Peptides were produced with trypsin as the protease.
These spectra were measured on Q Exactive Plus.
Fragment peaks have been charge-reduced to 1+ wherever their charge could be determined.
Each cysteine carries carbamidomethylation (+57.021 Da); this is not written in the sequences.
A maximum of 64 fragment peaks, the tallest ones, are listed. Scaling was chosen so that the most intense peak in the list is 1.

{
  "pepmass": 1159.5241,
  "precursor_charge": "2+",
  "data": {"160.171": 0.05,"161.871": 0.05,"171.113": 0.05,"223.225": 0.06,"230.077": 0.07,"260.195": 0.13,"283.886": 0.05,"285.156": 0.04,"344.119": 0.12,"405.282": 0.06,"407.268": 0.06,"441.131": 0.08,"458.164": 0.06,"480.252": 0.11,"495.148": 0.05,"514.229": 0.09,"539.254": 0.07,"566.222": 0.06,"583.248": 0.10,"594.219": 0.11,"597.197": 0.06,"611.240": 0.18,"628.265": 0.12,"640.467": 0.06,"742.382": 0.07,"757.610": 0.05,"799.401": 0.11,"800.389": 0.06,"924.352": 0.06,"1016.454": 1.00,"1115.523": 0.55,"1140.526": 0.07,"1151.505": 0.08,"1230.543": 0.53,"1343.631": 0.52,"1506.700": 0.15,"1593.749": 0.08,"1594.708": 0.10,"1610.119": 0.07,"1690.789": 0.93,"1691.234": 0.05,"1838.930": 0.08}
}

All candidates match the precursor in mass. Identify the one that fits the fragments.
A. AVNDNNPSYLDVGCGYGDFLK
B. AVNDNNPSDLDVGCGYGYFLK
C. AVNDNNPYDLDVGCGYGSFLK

(A)

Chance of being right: 99%
Fragment assignments: b2 = 171.113; internal-ND = 230.077; y2 = 260.195; b3 = 285.156; internal-NDN = 344.119; y3 = 407.268; internal-NDNN = 458.164; b5 = 514.229; b6-NH3 = 611.240; b6 = 628.265; y6 = 742.382; y7 = 799.401; y9 = 1016.454; y10 = 1115.523; y11 = 1230.543; y12 = 1343.631; y13 = 1506.700; y14 = 1593.749; y15 = 1690.789